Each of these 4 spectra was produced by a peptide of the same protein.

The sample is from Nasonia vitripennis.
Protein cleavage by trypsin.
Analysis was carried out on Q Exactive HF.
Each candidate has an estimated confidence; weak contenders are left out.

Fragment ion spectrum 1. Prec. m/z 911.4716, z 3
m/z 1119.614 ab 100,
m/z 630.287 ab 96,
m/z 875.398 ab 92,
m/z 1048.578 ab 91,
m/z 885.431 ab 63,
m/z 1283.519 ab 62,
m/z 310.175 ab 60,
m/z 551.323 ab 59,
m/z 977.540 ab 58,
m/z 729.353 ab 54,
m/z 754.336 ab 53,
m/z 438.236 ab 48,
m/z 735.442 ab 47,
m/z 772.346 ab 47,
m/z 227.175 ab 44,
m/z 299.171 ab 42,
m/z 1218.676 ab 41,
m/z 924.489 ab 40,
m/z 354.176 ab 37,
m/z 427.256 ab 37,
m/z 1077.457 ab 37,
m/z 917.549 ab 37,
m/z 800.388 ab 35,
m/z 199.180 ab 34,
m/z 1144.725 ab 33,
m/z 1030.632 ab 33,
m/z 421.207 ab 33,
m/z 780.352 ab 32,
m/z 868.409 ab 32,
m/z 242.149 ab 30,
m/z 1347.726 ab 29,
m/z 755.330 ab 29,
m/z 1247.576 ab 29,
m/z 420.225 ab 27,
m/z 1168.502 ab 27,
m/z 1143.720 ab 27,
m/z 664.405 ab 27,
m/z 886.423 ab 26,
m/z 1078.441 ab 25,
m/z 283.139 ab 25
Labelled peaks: y2 +YK (310.175), y3 +Q (438.236), y4 +L (551.323), y5 +L (664.405), y6 +A (735.442), y8 +NQ (977.540), y9 +A (1048.578), y10 +A (1119.614), y11 +V (1218.676), y12 +E (1347.726), y18^2+ (924.489), b3 +NAI (299.171), b8 (772.346), b9 +I (885.431), y3-H2O (420.225), y3-NH3 (421.207), b8-H2O (754.336), b9-NH3 (868.409), internal LL-CO (199.180), internal LL (227.175), internal LQ (242.149), internal PGAG (283.139), internal PGAGA (354.176)
Candidates, best first:
  NAIDDGSVIPGAGAFEVAANQALLQYK (0.99)

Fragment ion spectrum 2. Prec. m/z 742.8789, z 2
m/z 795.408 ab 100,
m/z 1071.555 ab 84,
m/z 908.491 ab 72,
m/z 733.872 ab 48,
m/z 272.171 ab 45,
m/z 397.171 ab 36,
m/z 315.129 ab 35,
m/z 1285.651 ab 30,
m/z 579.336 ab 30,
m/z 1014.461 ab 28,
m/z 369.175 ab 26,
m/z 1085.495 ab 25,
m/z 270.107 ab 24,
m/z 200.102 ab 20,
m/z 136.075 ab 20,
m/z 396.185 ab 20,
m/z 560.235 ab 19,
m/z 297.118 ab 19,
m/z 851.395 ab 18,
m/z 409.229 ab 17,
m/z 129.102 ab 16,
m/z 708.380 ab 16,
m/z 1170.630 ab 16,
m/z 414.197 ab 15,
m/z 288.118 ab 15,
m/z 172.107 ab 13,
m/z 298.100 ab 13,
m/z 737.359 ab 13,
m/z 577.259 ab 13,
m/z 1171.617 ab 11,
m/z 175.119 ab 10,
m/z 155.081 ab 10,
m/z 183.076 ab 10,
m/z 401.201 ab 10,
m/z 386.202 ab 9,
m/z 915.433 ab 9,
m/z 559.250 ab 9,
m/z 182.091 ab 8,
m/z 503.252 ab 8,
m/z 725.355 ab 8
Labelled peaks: y1 +R (175.119), y2 +P (272.171), y3 +H (409.229), y5 +GL (579.336), y6 +E (708.380), y7 +S (795.408), y8 +I (908.491), y9 +Y (1071.555), y10 +V (1170.630), y11 +D (1285.651), b2 +QA (200.102), b3 +D (315.129), b4 +V (414.197), b5 +Y (577.259), b2-H2O (182.091), b2-NH3 (183.076), b3-H2O (297.118), b3-NH3 (298.100), b4-H2O (396.185), b4-NH3 (397.171), b5-H2O (559.250), b5-NH3 (560.235), a2 (172.107), a4 (386.202), prec-H2O^2+ (733.872), imm Y (136.075)
Candidates, best first:
  QADVYISEGLHPR (0.99)
Probably mixed in: ASELAYNSFNQNK [z=2] - b3 (288.118), b4 (401.201), y4 (503.252), y6 (737.359), y7 (851.395), y8 (1014.461), y9 (1085.495)

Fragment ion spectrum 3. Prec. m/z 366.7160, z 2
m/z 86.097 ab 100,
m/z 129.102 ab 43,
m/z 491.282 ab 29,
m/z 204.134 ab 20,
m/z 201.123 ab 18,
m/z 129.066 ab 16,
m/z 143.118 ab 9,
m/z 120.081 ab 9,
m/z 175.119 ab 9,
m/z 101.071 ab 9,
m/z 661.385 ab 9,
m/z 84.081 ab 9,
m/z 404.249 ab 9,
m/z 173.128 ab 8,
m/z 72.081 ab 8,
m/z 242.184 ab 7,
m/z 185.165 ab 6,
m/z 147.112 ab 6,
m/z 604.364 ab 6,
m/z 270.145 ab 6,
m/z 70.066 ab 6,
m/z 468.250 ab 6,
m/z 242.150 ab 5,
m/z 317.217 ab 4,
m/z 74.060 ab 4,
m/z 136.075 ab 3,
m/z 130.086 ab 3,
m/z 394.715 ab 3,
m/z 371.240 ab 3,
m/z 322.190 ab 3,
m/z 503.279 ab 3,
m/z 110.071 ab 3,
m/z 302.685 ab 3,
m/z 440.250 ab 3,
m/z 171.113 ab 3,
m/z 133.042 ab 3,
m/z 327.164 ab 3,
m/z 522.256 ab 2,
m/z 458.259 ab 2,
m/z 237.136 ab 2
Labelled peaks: y2 +KG (204.134), y3 +L (317.217), y4 +S (404.249), y5 +S (491.282), y6 +L (604.364), y6^2+ (302.685), y7 +G (661.385), b2 +AG (129.066), b3 +L (242.150), y5-H2O^2+ (237.136), y7-H2O^2+ (322.190), a2 (101.071), internal GL-CO (143.118), internal GL (171.113), internal LS-CO (173.128), internal LS (201.123), internal LK (242.184), imm K-NH3 (84.081), imm L/I (86.097)
Candidates, best first:
  AGLSSLKG (0.99)

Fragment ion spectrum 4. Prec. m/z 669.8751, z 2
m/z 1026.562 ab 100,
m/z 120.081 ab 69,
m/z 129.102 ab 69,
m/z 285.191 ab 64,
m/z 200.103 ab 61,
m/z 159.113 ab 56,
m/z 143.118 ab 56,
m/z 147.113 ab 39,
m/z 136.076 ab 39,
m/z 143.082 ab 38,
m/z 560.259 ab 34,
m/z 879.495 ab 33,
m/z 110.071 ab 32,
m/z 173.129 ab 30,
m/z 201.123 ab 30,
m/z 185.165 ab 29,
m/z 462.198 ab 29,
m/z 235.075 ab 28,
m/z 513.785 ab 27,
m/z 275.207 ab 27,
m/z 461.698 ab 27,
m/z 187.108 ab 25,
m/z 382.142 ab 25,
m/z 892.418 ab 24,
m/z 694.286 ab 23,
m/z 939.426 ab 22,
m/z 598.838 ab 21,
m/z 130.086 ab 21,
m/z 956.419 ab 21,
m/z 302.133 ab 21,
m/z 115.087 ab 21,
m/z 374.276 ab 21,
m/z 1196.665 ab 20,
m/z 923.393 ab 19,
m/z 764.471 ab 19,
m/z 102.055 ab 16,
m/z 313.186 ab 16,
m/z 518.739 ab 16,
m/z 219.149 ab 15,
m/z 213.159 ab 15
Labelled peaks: y1 +K (147.113), y2 +K (275.207), y3 +V (374.276), y6 +NYI (764.471), y7 +D (879.495), y8 +F (1026.562), y8^2+ (513.785), y10 +GI (1196.665), y10^2+ (598.838), b2 +AA (143.082), b3 +G (200.103), b4 +I (313.186), y1-H2O (129.102), y1-NH3 (130.086), a2 (115.087), a4 (285.191), internal IV-CO (185.165), internal IV (213.159), imm F (120.081), imm Y (136.076)
Candidates, best first:
  AAGIFDNYIVKK (0.99)

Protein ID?
T-complex protein 1 subunit zeta (100116924, A0A7M7G7V0).

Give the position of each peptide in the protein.
QADVYISEGLHPR (105-117), NAIDDGSVIPGAGAFEVAANQALLQYK (400-426), AAGIFDNYIVKK (491-502), AGLSSLKG (524-531).

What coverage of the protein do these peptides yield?
60 of 531 residues, which is 11%.